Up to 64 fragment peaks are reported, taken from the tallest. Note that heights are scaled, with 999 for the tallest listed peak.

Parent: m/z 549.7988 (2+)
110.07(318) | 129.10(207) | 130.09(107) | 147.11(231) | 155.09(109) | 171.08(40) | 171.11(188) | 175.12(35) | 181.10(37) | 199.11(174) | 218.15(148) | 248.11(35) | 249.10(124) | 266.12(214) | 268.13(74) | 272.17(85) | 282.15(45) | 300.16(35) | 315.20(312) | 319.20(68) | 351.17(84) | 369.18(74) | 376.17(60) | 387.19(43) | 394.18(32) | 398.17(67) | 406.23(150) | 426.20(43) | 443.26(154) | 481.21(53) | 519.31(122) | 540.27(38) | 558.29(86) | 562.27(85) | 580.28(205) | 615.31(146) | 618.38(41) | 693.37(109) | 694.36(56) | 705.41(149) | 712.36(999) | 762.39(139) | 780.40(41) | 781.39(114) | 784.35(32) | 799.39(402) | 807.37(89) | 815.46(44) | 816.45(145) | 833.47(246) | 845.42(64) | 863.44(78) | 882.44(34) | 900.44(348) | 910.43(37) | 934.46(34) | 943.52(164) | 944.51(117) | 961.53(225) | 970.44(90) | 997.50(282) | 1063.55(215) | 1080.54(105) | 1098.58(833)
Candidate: HQQSVLSTAK - 99%
Mods: none; Molecular formula: C46H79N15O16; Calculated monoisotopic mass: 1097.5829 Da; Share of listed intensity explained: 39%; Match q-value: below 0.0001; Protein: Dynein light chain (g.48835, A0A1B6G102); Position in protein: 145-154
Ion assignments: imm. H (110.07) | y8 (833.47) | y1 (147.11) | y9 (961.53) | b2 (266.12) | y1-H2O (129.10) | b5 (580.28) | y9-H2O (943.52) | y4 (406.23) | y7 (705.41) | y2 (218.15) | y8-NH3 (816.45) | b7-H2O (762.39) | b2-NH3 (249.10) | y5 (519.31) | y9-NH3 (944.51) | b6 (693.37) | y1-NH3 (130.09) | b5-H2O (562.27) | b8-H2O (863.44) | y3 (319.20) | b3-H2O (376.17) | b4 (481.21) | y8-H2O (815.46) | b7 (780.40) | y6 (618.38) | b2-H2O (248.11) | b3 (394.18)

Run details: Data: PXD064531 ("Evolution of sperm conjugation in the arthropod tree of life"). Recorded for this sample: organism: Cuerna striata; material: spermatostyles (pooled from several males); extract: SDS-PAGE gel slice, in-gel tryptic digest; fraction: gel slice 4. Enzyme: trypsin. The experiment used Orbitrap Fusion Lumos as its mass spectrometer.